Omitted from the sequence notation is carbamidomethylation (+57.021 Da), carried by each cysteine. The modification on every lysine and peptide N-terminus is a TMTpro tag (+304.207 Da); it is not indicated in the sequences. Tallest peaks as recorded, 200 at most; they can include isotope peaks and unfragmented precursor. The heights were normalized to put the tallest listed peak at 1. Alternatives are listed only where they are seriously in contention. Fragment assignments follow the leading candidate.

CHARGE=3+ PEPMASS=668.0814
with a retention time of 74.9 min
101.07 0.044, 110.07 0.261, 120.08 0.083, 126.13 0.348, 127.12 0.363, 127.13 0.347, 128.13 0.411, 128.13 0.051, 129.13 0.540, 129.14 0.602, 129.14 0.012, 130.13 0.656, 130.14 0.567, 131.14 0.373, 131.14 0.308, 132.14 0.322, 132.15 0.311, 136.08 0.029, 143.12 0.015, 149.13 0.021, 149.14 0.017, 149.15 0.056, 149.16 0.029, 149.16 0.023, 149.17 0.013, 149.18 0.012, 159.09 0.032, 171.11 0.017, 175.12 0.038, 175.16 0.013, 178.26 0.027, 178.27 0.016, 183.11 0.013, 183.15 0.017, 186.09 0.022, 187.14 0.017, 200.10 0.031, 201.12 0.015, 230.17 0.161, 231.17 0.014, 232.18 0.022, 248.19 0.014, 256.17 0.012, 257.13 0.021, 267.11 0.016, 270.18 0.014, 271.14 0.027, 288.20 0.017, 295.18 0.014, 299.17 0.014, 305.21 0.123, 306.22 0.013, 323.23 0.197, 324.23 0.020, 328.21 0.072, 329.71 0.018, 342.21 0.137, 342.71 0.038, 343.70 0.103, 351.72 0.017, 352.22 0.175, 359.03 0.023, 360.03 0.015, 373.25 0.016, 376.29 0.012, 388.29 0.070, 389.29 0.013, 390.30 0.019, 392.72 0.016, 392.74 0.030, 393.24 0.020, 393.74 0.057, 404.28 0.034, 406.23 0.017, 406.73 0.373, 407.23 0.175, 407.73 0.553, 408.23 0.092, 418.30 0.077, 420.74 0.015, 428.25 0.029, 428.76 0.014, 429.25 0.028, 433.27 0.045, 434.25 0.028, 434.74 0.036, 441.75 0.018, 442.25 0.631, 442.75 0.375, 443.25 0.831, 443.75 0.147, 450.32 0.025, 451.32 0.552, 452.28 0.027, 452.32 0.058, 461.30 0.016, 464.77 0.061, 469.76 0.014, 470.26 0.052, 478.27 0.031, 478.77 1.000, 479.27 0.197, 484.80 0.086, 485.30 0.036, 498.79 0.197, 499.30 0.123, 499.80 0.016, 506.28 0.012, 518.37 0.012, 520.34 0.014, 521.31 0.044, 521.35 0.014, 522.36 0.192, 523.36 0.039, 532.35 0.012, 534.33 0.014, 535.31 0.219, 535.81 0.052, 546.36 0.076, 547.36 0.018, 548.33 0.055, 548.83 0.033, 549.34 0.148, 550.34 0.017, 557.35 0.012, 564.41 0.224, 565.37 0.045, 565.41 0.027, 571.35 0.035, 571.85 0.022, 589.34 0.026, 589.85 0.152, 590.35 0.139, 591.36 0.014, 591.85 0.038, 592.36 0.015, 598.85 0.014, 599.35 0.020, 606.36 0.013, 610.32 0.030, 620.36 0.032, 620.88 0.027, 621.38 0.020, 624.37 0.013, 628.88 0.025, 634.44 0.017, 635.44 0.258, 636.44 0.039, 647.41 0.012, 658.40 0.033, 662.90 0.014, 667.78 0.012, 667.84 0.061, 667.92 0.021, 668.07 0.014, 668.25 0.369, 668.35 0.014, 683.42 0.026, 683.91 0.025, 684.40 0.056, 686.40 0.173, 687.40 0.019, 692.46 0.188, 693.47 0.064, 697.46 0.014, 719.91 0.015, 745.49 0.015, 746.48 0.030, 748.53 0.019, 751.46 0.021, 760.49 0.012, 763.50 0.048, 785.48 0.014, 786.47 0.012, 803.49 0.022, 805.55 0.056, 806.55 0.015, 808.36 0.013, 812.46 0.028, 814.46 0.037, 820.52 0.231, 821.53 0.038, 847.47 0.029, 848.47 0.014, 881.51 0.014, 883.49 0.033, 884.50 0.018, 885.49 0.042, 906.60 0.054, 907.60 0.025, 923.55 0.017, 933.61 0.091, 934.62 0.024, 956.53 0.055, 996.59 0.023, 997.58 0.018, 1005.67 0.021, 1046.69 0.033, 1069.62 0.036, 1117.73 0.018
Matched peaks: [(101.07, "imm Q"), (110.07, "imm H"), (126.13, "tag reporter"), (127.12, "tag reporter"), (127.13, "tag reporter"), (128.13, "tag reporter"), (128.13, "tag reporter"), (129.13, "tag reporter"), (129.14, "tag reporter"), (129.14, "tag reporter"), (130.13, "tag reporter"), (130.14, "tag reporter"), (131.14, "tag reporter"), (131.14, "tag reporter"), (132.14, "tag reporter"), (132.15, "tag reporter"), (143.12, "LG-28 internal"), (171.11, "LG internal"), (186.09, "GQ internal"), (200.10, "QA internal"), (256.17, "AAL internal"), (257.13, "GQA internal"), (271.14, "QAA internal"), (299.17, "LGQ internal"), (305.21, "tag ion"), (306.22, "tag ion isotope"), (343.70, "b3^2"), (390.30, "a1"), (407.73, "b4^2"), (408.23, "b4^2 isotope"), (418.30, "b1"), (434.25, "b5-18^2"), (434.74, "b5-17^2"), (443.25, "b5^2"), (443.75, "b5^2 isotope"), (451.32, "y1"), (452.32, "y1 isotope"), (469.76, "b6-18^2"), (470.26, "b6-17^2"), (478.77, "b6^2"), (479.27, "b6^2 isotope"), (485.30, "y11^3"), (521.35, "a2"), (535.31, "b7^2"), (535.81, "b7^2 isotope"), (549.34, "b2"), (550.34, "b2 isotope"), (564.41, "y2"), (565.41, "y2 isotope"), (591.85, "b8^2"), (592.36, "b8^2 isotope"), (620.36, "b9^2"), (635.44, "y3"), (636.44, "y3 isotope"), (658.40, "a3"), (686.40, "b3"), (687.40, "b3 isotope"), (719.91, "b11^2"), (745.49, "y4-18"), (746.48, "y4-17"), (763.50, "y4"), (803.49, "y5-17"), (814.46, "b4"), (820.52, "y5"), (821.53, "y5 isotope"), (885.49, "b5"), (933.61, "y6"), (934.62, "y6 isotope"), (956.53, "b6"), (1046.69, "y7"), (1069.62, "b7"), (1117.73, "y8")]
Plausible peptides: {"LMHQAALLGQALK": "good"}
PTMs: only the fixed ones; Formula: C78[13C]14H158N20[15N]4O22S; Calculated monoisotopic mass: 2001.2054 Da; Precursor error: +8.5 ppm; Intensity explained: 64%; Backbone bonds with an ion: 12 of 12; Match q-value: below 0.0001; Organism: Mus musculus

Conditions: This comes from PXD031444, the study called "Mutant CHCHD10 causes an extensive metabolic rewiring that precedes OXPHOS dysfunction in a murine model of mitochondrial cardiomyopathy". organism=Mus musculus. Experimental condition: material: heart. Proteins were subjected to digestion with trypsin. Acquisition details: instrument Orbitrap Fusion Lumos, fragmentation HCD.